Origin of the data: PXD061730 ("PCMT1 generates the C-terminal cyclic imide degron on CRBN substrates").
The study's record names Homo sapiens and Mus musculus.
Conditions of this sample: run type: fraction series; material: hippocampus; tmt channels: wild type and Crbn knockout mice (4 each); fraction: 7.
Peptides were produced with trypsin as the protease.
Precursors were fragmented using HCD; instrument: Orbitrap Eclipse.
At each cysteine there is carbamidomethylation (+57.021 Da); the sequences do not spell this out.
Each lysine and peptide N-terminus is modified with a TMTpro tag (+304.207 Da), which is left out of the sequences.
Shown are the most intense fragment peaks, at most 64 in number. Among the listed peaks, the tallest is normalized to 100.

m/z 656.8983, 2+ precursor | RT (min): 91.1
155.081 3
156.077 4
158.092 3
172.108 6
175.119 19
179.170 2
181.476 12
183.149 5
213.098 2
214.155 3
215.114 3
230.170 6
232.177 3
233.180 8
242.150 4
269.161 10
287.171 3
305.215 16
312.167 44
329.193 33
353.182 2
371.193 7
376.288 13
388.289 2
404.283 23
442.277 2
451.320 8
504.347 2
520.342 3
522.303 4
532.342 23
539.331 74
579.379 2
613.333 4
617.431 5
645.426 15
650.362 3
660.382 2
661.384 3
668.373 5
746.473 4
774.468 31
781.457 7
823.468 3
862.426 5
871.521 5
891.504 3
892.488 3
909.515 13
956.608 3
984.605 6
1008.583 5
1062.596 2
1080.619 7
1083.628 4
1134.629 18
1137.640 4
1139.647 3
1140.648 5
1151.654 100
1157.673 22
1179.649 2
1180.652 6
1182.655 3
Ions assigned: 175.119 y1, 329.193 y3, 442.277 y4, 539.331 y5, 668.373 y6, 781.457 y7, 909.515 y8, 404.283 b1, 532.342 b2, 645.426 b3, 774.468 b4, 871.521 b5, 984.605 b6, 158.092 y1-NH3, 215.114 y2-NH3, 312.167 y3-NH3, 522.303 y5-NH3, 650.362 y6-H2O, 891.504 y8-H2O, 892.488 y8-NH3, 376.288 a1, 504.347 a2, 617.431 a3, 746.473 a4, 956.608 a6, 155.081 internal PG, 214.155 internal QL-CO, 242.150 internal QL, 353.182 internal QLE-H2O, 371.193 internal QLE, 305.215 intact tag
Candidate peptides:
- VQLEPIPGR, 0.99
Modifications: only the fixed ones
Theoretical neutral mass: 1311.7835 Da
Share of listed intensity explained: 58%
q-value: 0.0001
Protein: Deoxyguanosine kinase, mitochondrial (Dguok, Q9QX60)
Residues: 121-129
Species: Mus musculus
Neutral mass: 1311.782 Da
Order not shown by the fragments: P7-G8